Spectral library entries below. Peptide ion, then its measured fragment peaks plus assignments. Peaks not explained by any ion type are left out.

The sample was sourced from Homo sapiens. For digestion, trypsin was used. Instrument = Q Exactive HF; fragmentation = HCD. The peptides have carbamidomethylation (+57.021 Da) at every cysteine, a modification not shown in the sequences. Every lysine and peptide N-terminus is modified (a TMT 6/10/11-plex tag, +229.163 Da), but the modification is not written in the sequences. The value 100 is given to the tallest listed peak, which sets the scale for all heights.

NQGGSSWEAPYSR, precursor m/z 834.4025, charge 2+
112.087 / 6 (immonium R-NH3)
136.076 / 15 (immonium Y)
158.092 / 8 (y1-NH3)
159.092 / 22 (immonium W)
175.119 / 24 (y1)
230.170 / 100 (tag ion)
245.124 / 12 (y2-NH3)
316.218 / 15 (a1)
344.213 / 20 (b1)
348.156 / 7 (int PYS)
444.276 / 11 (a2)
472.272 / 13 (b2)
505.240 / 11 (y4-NH3)
522.267 / 14 (y4)
529.293 / 9 (b3)
576.276 / 7 (y5-NH3)
586.316 / 8 (b4)
593.304 / 35 (y5)
645.351 / 8 (a5)
673.345 / 6 (b5)
732.381 / 6 (a6)
742.367 / 5 (b6-H2O)
760.378 / 20 (b6)
918.465 / 6 (a7)
919.466 / 7 (a7 isotope)
946.455 / 11 (b7)
1075.502 / 17 (b8)
1146.537 / 6 (b9)
Match confidence: 0.99

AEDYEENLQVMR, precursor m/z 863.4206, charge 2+
112.087 / 8 (immonium R-NH3)
136.076 / 11 (immonium Y)
158.092 / 15 (y1-NH3)
175.119 / 50 (y1)
230.170 / 100 (tag ion)
273.212 / 25 (a1)
289.133 / 10 (y2-NH3)
301.207 / 24 (b1)
306.159 / 6 (y2)
402.255 / 9 (a2)
430.249 / 15 (b2)
545.277 / 40 (b3)
708.341 / 15 (b4)
760.413 / 9 (y6)
809.386 / 6 (a5)
837.383 / 23 (b5)
889.454 / 6 (y7)
966.425 / 17 (b6)
1080.468 / 24 (b7)
1181.562 / 19 (y9)
1193.551 / 6 (b8)
Match confidence: 0.99

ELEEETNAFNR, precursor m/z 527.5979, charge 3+
112.087 / 8 (immonium R-NH3)
120.081 / 44 (immonium F)
158.092 / 20 (y1-NH3)
175.119 / 52 (y1)
186.087 / 6 (int NA)
216.098 / 11 (int TN)
230.170 / 39 (tag ion)
262.118 / 6 (int FN)
272.135 / 29 (y2-NH3)
287.135 / 6 (int TNA)
289.162 / 24 (y2)
331.217 / 24 (a1)
333.156 / 5 (int NAF)
359.212 / 95 (b1)
419.204 / 10 (y3-NH3)
436.230 / 47 (y3)
444.301 / 23 (a2)
472.296 / 85 (b2)
507.267 / 44 (y4)
573.346 / 24 (a3)
601.339 / 100 (b3)
604.283 / 19 (y5-NH3)
621.310 / 40 (y5)
702.387 / 24 (a4)
705.330 / 8 (y6-NH3)
712.370 / 5 (b4-H2O)
722.357 / 21 (y6)
730.381 / 68 (b4)
831.429 / 11 (a5)
833.390 / 5 (y7-H2O)
851.401 / 5 (y7)
859.424 / 24 (b5)
942.461 / 9 (b6-H2O)
Match confidence: 0.99

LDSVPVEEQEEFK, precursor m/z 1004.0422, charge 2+
120.081 / 3 (immonium F)
169.134 / 14 (int VP-CO)
197.128 / 7 (int VP)
230.170 / 100 (tag ion)
240.098 / 3 (int EQ-H2O)
241.082 / 6 (int EE-H2O)
258.109 / 4 (int EQ)
259.092 / 3 (int EE)
315.259 / 16 (a1)
326.171 / 7 (int PVE)
343.254 / 14 (b1)
376.275 / 26 (y1)
455.214 / 5 (int PVEE)
458.281 / 76 (b2)
517.318 / 17 (a3)
523.344 / 19 (y2)
527.303 / 11 (b3-H2O)
545.313 / 65 (b3)
616.387 / 32 (a4)
626.371 / 9 (b4-H2O)
644.382 / 24 (b4)
652.387 / 8 (y3)
712.313 / 3 (int PVEEQE)
741.434 / 5 (b5)
781.430 / 7 (y4)
840.501 / 6 (b6)
891.479 / 3 (y5-H2O)
909.486 / 6 (y5)
969.549 / 4 (b7)
1038.529 / 3 (y6)
1167.575 / 4 (y7)
1345.683 / 3 (y9-H2O)
1363.697 / 17 (y9)
1549.799 / 4 (y11)
Match confidence: 0.99

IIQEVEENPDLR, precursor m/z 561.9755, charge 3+
112.087 / 4 (immonium R-NH3)
158.092 / 9 (y1-NH3)
175.119 / 32 (y1)
201.123 / 8 (int EV-CO)
212.103 / 4 (int NP)
213.087 / 12 (int PD)
229.118 / 7 (int EV)
230.170 / 55 (tag ion)
241.082 / 17 (int EE-H2O)
250.645 / 4 (y4++)
258.108 / 4 (int QE)
259.092 / 5 (int EE)
271.176 / 10 (y2-NH3)
288.203 / 100 (y2)
315.259 / 17 (a1)
343.254 / 44 (b1)
403.229 / 4 (y3)
428.343 / 5 (a2)
456.338 / 47 (b2)
483.256 / 7 (y4-NH3)
500.282 / 17 (y4)
556.402 / 5 (a3)
584.397 / 50 (b3)
597.299 / 5 (y5-NH3)
614.325 / 11 (y5)
685.444 / 16 (a4)
696.413 / 4 (b4-NH3)
713.439 / 60 (b4)
743.368 / 13 (y6)
812.508 / 6 (b5)
854.399 / 5 (y7-H2O)
872.411 / 15 (y7)
941.550 / 4 (b6)
Match confidence: 0.99